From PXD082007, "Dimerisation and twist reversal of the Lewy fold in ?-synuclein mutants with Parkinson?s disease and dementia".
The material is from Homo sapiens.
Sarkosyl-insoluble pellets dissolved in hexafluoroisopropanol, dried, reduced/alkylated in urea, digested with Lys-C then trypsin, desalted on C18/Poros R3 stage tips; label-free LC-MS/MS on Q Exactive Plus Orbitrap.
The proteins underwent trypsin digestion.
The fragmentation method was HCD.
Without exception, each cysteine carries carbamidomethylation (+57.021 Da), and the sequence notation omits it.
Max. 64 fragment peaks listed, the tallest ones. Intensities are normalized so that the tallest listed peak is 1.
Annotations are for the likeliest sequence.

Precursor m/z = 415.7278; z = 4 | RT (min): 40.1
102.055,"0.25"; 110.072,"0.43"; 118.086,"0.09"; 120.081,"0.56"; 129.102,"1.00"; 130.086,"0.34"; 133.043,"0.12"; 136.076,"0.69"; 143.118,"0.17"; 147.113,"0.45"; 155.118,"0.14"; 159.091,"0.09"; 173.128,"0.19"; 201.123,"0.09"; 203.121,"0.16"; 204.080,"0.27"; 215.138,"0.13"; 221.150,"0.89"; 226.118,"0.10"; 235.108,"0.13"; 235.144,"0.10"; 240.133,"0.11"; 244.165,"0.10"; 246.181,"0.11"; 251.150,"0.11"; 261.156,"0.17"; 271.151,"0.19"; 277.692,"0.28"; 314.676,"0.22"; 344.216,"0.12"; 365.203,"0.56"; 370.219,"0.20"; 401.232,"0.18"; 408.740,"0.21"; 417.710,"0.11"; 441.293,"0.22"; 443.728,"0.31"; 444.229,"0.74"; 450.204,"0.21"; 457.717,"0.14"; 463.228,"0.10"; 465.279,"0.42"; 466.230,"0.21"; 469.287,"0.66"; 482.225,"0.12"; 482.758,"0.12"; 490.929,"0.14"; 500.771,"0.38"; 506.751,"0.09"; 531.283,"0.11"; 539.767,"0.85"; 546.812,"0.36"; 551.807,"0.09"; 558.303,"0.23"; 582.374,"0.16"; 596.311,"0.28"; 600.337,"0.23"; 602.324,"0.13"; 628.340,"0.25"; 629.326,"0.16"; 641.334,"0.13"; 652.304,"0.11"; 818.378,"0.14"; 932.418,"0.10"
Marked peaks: 102.06 Imm-E, 120.08 Imm-F, 129.10 y1-H2O, 130.09 y1-NH3, 147.11 y1, 261.16 y2, 271.15 b3, 370.22 b4, 441.29 a5, 457.72 y7-NH3++, 466.23 y7++, 469.29 b5, 539.77 y8++, 582.37 b6, 596.31 y9++
Likeliest peptide: GGRVVIFQREQENK 99%
Modified residues: none | Formula: C71H118N24O22 | Mass error: -1.9 ppm | Matched intensity: 35% | Cleavages seen: 7 of 13 | Protein match: Serine/threonine-protein phosphatase 2A 55 kDa regulatory subunit B delta isoform (PPP2R2D, Q66LE6) | Location: 55-68 | Neutral mass: 1658.882 Da | Residues whose order the peaks leave open: G1-R3, Q8-E12